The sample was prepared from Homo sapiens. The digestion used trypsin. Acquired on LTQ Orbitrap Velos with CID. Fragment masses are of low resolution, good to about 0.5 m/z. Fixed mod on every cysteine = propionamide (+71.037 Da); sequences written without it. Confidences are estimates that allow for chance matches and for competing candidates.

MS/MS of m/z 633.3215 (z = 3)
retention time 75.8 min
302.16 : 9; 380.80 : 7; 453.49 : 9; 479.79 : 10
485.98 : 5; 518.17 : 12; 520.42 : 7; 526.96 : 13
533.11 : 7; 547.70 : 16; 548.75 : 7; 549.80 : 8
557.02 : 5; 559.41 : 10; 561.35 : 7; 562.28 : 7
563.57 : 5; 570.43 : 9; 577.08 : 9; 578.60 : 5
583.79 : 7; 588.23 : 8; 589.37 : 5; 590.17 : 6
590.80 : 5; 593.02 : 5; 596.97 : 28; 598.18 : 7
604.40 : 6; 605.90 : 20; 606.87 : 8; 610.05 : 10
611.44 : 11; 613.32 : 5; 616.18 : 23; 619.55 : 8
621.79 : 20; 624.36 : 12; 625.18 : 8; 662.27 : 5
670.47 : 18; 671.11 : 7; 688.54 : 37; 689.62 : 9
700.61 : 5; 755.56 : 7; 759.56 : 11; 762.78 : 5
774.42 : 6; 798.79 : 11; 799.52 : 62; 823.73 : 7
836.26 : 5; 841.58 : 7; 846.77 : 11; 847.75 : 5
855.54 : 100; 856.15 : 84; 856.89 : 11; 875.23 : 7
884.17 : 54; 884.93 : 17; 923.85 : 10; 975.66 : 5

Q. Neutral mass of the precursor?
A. The value is 1896.943 Da, the product of (m/z − 1.00728) and 3.

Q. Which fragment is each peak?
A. [(855.54, "b16++"), (884.17, "b17++"), (688.54, "y6"), (596.97, "b12-H2O++"), (605.90, "b12++"), (670.47, "b13++ or y6-H2O"), (526.96, "b10++"), (846.77, "y8 or b16-H2O++"), (759.56, "y7"), (559.41, "y5"), (570.43, "b11++"), (302.16, "y3"), (453.49, "b9-H2O++"), (689.62, "y6 isotope"), (604.40, "b6-H2O"), (836.26, "y16++"), (975.66, "y9")]

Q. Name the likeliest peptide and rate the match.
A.
  NIIHGSDSVESAEKEIGL (99%)

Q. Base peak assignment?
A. Peak m/z 855.54 -> b16++: the first 16 residues (NIIHGSDSVESAEKEI), charge 2+.

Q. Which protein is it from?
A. Nucleoside diphosphate kinase A (NME1, P15531), residues 115 to 132.

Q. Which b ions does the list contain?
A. b10, b11, b12, b16 and b17.

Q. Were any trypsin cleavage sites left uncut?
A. Yes, 1: after K14.